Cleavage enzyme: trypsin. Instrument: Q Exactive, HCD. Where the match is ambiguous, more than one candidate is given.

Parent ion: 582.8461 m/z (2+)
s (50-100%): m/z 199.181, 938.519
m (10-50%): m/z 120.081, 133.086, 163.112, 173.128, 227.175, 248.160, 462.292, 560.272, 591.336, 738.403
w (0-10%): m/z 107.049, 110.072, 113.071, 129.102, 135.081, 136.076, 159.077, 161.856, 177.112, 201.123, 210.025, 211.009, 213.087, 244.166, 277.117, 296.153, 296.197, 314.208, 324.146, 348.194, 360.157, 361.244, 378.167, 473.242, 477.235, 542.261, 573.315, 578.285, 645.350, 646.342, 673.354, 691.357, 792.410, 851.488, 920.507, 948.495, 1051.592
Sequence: LISLFETLTK
Match confidence: very high, 99%
Mods: none
Formula: C55H93N11O16
Calculated mass: 1163.6802 Da
Error: -2.2 ppm
Matched intensity: 68%
Bonds covered: 7 of 9
Neutral mass: 1163.678 Da
Matched peaks: 248.160 is y2 +TK, 361.244 is y3 +L, 462.292 is y4 +T, 591.336 is y5 +E, 738.403 is y6 +F, 851.488 is y7 +L, 938.519 is y8 +S, 227.175 is b2 +LI, 314.208 is b3 +S, 129.102 is y1-H2O, 920.507 is y8-H2O, 296.197 is b3-H2O, 199.181 is a2, 173.128 is IS-CO internal, 201.123 is IS internal, 277.117 is FE internal, 348.194 is SLF internal, 360.157 is FET-H2O internal, 378.167 is FET internal, 477.235 is SLFE internal, 120.081 is Imm-F